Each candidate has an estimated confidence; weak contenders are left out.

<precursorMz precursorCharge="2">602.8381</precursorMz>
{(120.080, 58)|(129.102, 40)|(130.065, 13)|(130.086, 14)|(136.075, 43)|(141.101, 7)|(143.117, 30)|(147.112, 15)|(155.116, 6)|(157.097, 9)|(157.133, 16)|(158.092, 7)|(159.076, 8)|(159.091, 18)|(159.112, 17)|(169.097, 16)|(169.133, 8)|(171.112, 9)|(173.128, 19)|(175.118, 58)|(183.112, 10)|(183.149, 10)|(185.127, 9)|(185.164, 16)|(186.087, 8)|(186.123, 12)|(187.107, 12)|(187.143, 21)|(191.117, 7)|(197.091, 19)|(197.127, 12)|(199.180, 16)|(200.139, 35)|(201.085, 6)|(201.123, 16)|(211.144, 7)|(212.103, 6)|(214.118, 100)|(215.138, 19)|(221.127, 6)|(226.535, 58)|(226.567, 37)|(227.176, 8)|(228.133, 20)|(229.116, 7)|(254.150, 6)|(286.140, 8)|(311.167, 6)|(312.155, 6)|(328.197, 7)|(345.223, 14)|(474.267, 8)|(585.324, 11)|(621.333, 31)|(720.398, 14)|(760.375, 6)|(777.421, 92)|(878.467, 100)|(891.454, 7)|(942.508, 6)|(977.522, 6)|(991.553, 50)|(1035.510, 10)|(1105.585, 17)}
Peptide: VNLTGVFEGLR
Confidence: almost certain, 99%
PTMs: none; Chemical formula: C54H89N15O16; Precursor error: +0.4 ppm; Share of listed intensity explained: 62%; Bond coverage: 9 of 10; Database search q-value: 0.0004; Measured neutral mass: 1203.662 Da
Assignments: 175.118 y1 | 345.223 y3 | 474.267 y4 | 621.333 y5 | 311.167 y5++ | 720.398 y6 | 777.421 y7 | 878.467 y8 | 991.553 y9 | 1105.585 y10 | 214.118 b2 | 158.092 y1-NH3 | 328.197 y3-NH3 | 197.091 b2-NH3 | 186.123 a2 | 129.102 int. GV-CO | 143.117 int. GL-CO | 157.097 int. GV | 159.076 int. TG | 171.112 int. GL | 187.143 int. LT-CO | 197.127 int. LT-H2O | 200.139 int. NL-CO | 215.138 int. LT | 228.133 int. NL | 120.080 immonium F

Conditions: Recorded for this sample: material: tomb wall material. Proteins were proteolysed with trypsin. Measured on Orbitrap Exploris 480.